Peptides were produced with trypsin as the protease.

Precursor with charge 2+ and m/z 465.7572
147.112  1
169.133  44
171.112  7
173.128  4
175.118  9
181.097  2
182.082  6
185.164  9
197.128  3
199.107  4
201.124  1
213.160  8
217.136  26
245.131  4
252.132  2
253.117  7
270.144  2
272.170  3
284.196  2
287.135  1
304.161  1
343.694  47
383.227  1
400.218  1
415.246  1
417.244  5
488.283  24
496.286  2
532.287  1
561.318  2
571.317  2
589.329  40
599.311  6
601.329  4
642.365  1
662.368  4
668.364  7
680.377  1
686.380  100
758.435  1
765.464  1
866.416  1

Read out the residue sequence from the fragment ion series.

The precursor has m/z 465.7572 and charge 2+, which gives a neutral mass of 929.500 Da.

y ladder, read from the C-terminal end, beginning with water plus a proton (19.018):
y1 175.118: +156.100 = R
y2 304.161: +129.043 = E
y3 417.244: +113.083 = L/I
y4 488.283: +71.039 = A
y5 589.329: +101.046 = T
y6 686.380: +97.051 = P
Final y -> MH+: 244.13 = perhaps F + P, or L/I + M (order unknown)

Reading, N- to C-terminus: <244.13>PTALER (unresolved stretches are given as masses). Each L may be isoleucine.

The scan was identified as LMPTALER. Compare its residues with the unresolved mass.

Gap 244.13 -> LM (244.125)
Total: 929.500 Da calculated, 929.500 Da from the precursor.

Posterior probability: 99%
Peak annotations: y6 = 686.380, y6++ = 343.694, y5 = 589.329, a2 = 217.136, y4 = 488.283, y1 = 175.118, y6-H2O = 668.364, internal-PT-CO = 171.112, y3 = 417.244, b2 = 245.131, internal-PT = 199.107, y5-H2O = 571.317, internal-PT-H2O = 181.097, internal-PTA = 270.144, internal-PTA-H2O = 252.132, y2-NH3 = 287.135, y2 = 304.161, internal-PTAL = 383.227, y3-NH3 = 400.218